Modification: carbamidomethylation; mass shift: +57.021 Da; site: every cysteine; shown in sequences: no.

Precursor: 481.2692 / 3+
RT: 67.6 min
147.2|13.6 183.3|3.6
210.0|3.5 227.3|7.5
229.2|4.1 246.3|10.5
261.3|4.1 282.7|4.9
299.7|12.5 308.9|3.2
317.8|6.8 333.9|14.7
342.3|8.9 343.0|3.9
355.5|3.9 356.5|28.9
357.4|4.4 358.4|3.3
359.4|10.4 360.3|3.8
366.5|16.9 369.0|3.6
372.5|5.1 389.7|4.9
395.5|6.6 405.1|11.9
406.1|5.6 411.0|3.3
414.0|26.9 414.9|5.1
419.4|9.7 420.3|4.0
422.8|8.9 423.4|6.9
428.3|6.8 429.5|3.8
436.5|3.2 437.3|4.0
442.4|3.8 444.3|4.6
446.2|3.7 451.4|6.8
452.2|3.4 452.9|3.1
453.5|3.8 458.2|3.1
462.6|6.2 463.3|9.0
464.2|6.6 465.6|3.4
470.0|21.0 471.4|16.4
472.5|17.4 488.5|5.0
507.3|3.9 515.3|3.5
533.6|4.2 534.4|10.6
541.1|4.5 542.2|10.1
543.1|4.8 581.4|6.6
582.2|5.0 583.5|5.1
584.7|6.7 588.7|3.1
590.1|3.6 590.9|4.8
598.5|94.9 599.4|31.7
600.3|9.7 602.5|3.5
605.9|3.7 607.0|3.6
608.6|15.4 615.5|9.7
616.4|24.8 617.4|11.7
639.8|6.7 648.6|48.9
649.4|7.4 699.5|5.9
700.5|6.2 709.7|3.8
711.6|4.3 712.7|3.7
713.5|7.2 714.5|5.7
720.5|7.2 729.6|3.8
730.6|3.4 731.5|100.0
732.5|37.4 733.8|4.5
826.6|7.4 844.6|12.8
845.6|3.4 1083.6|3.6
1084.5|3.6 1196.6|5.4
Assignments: y(1) (147.2), b(2) (227.3), y(2)-NH3 (229.2), y(2) (246.3), b(5)^2+ or y(5)-H2O^2+ (299.7), b(3) (342.3), b(6)^2+ (356.5), y(3) (359.4), y(6)^2+ (366.5), b(7)^2+ or y(7)-H2O^2+ (414.0), y(7)^2+ (422.8), y(4)-NH3 (471.4), y(4) (488.5), b(9)^2+ or y(9)-H2O^2+ (542.2), b(5)-NH3 (581.4), b(5) (598.5), b(5) M+1 (599.4), y(10)^2+ (608.6), y(5) (616.4), y(5) M+1 (617.4), b(11)^2+ (648.6), b(6) (711.6), y(6) (731.5), y(6) M+1 (732.5), y(7) (844.6), y(7) M+1 (845.6), b(9) (1083.6)
Candidate sequences: {"LLDQQLDQELVK": 0.99}
Modified residues: none | Calculated monoisotopic mass: 1440.7824 Da | Mass error: +2.3 ppm | Observed mass: 1440.786 Da

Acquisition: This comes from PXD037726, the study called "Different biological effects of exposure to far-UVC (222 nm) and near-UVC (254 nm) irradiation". Material from Homo sapiens was analysed. Recorded for this sample: strain: reconstructed human skin (full-thickness, in vitro); material: epidermis; treatment: unirradiated control; time: 0 hour. Proteins were subjected to digestion with trypsin. Peptides were fragmented with CID and the spectra were recorded on LTQ Orbitrap Velos. Fragment tolerance: 0.5 m/z.